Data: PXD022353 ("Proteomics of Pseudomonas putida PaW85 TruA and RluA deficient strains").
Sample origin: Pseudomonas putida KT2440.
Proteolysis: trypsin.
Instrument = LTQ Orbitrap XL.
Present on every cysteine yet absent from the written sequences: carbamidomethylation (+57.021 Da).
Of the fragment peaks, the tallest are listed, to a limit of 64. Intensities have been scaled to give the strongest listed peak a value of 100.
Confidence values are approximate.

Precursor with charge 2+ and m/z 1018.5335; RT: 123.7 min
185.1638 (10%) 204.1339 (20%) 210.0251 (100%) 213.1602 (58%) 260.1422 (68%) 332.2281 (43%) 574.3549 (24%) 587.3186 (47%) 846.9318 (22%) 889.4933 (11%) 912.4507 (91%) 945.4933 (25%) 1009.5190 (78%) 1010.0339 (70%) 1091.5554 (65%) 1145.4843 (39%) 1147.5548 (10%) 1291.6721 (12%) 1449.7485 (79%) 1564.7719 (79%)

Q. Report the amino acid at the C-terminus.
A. K (lysine).

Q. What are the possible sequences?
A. {"LVMKDGTTVSDSLDELKGK": "99%"}

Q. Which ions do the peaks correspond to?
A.
| m/z | ion |
|---|---|
| 912.4507 | y17^2 |
| 1449.7485 | y14 |
| 1564.7719 | y15 |
| 1009.5190 | p-H2O^2 |
| 1010.0339 | p-NH3^2 |
| 260.1422 | int(MK) |
| 1091.5554 | y10 |
| 213.1602 | b2 |
| 587.3186 | b5 |
| 332.2281 | y3 |
| 945.4933 | b9 |
| 574.3549 | y5 |
| 846.9318 | y16^2 |
| 204.1339 | y2 |
| 1291.6721 | y12 |
| 889.4933 | y8 |
| 1147.5548 | b11 |
| 185.1638 | a2 |